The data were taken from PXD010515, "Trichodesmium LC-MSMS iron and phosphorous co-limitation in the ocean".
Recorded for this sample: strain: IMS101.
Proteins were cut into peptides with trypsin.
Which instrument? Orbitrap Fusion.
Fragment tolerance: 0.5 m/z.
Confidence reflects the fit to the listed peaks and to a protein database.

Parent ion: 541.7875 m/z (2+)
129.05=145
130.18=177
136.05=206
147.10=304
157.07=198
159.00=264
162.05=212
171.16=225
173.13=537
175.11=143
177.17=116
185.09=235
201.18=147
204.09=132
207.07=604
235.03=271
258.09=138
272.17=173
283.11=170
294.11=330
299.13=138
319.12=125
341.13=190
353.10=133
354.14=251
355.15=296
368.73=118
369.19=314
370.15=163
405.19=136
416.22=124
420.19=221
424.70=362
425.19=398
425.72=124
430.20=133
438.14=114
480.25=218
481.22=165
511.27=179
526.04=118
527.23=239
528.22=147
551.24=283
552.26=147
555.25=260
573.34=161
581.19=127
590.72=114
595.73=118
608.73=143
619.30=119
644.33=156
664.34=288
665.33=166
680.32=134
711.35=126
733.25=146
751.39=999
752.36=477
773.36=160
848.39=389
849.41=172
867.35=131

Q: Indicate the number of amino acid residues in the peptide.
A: Residue count: 9.

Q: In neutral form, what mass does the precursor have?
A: 1081.560 Da, i.e. (m/z − 1.00728) × 2.

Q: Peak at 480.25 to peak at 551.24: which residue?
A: Measured gap 70.99 versus residue mass 71.04: a match to alanine (A).

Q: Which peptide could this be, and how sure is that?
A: FSPSLAWFK
Match probability: 99%
Next best: none close

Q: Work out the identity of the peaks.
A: 751.39 (y6), 207.07 (a2), 752.36 (y6 isotope), 425.19 (y7^2+), 848.39 (y7), 294.11 (y2), 147.10 (y1), 664.34 (y5), 551.24 (y4), 235.03 (b2), 159.00 (imm W), 480.25 (y3), 849.41 (y7 isotope), 129.05 (y1-18)

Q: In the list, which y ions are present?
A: y1, y2, y3, y4, y5, y6 and y7.